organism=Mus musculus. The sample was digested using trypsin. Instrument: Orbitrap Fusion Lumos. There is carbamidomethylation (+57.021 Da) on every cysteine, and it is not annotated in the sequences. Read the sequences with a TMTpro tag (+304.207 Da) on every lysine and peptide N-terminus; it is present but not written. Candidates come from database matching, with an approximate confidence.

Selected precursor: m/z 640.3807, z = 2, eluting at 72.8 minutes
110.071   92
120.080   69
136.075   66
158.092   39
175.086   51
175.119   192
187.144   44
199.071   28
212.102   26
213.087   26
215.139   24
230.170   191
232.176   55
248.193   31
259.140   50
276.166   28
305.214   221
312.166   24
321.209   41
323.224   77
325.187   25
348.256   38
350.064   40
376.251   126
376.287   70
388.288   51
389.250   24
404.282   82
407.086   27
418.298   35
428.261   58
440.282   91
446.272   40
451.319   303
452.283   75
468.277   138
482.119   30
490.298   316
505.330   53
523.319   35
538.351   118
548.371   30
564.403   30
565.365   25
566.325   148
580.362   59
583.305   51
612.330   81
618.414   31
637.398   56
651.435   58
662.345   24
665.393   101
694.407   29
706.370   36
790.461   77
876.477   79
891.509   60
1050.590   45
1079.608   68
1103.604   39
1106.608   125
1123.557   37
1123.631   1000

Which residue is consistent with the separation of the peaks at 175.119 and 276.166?
The peaks are 101.047 apart, matching threonine (T) with residue mass 101.048.

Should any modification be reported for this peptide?
No, none.

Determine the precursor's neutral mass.
The neutral mass is 1278.747 Da, from (m/z − 1.00728) × 2.

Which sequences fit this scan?
1. VTLGDTLTR (prob. 99%)

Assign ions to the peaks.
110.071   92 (unassigned)
120.080   69 (unassigned)
136.075   66 (unassigned)
158.092   39 (y1-NH3)
175.086   51 (unassigned)
175.119   192 (y1)
187.144   44 (unassigned)
199.071   28 (unassigned)
212.102   26 (unassigned)
213.087   26 (unassigned)
215.139   24 (unassigned)
230.170   191 (unassigned)
232.176   55 (unassigned)
248.193   31 (unassigned)
259.140   50 (y2-NH3)
276.166   28 (y2)
305.214   221 (cleaved tag)
312.166   24 (unassigned)
321.209   41 (unassigned)
323.224   77 (unassigned)
325.187   25 (unassigned)
348.256   38 (unassigned)
350.064   40 (unassigned)
376.251   126 (unassigned)
376.287   70 (a1)
388.288   51 (unassigned)
389.250   24 (y3)
404.282   82 (b1)
407.086   27 (unassigned)
418.298   35 (unassigned)
428.261   58 (unassigned)
440.282   91 (unassigned)
446.272   40 (unassigned)
451.319   303 (unassigned)
452.283   75 (unassigned)
468.277   138 (unassigned)
482.119   30 (unassigned)
490.298   316 (y4)
505.330   53 (b2)
523.319   35 (unassigned)
538.351   118 (unassigned)
548.371   30 (unassigned)
564.403   30 (unassigned)
565.365   25 (unassigned)
566.325   148 (unassigned)
580.362   59 (unassigned)
583.305   51 (unassigned)
612.330   81 (unassigned)
618.414   31 (b3)
637.398   56 (unassigned)
651.435   58 (unassigned)
662.345   24 (y6)
665.393   101 (unassigned)
694.407   29 (unassigned)
706.370   36 (unassigned)
790.461   77 (b5)
876.477   79 (y8)
891.509   60 (b6)
1050.590   45 (unassigned)
1079.608   68 (unassigned)
1103.604   39 (unassigned)
1106.608   125 (unassigned)
1123.557   37 (unassigned)
1123.631   1000 (unassigned)

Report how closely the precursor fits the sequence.
The calculated m/z equals 640.3807; accordingly, the error equals 0.0 ppm.

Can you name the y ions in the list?
y1, y2, y3, y4, y6 and y8.

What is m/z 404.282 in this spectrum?
The peak at m/z 404.282 comes from b1, that is, the first residue (V), charge 1+.

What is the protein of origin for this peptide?
Apoptotic chromatin condensation inducer in the nucleus (Acin1, Q9JIX8), residues 970 to 978.